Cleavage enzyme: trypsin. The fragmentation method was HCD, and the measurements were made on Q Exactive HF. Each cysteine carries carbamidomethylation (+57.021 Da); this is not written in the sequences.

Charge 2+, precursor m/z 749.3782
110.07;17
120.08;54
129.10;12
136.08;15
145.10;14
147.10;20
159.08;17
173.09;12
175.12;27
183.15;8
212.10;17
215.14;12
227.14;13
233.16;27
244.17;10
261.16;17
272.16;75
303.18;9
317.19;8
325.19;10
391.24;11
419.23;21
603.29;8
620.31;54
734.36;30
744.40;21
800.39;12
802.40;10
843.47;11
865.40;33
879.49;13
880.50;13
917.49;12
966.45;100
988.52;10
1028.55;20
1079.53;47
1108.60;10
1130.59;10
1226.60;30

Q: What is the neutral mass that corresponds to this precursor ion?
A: 1496.742 Da; that is (m/z − 1.00728) times 2.

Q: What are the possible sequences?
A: TGIFITMNPGYAGR
Reliability: 0.99

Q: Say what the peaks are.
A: y_9 (966.45); b_3 (272.16); imm F (120.08); y_6 (620.31); y_10 (1079.53); y_8 (865.40); y_7 (734.36); y_11 (1226.60); int IF-28 (233.16); y_1 (175.12); b_4 (419.23); b_2 (159.08); int NP (212.10); int IF (261.16); imm Y (136.08); int IT (215.14); a_4 (391.24); a_3 (244.17); y_3 (303.18); y_6-17 (603.29)
Apparently also in the isolation window: LDAGLGQVAAAVDAAR (2+, m/z 749.41): y_3 (317.19); y_8 (744.40); y_9 (843.47); y_11 (1028.55)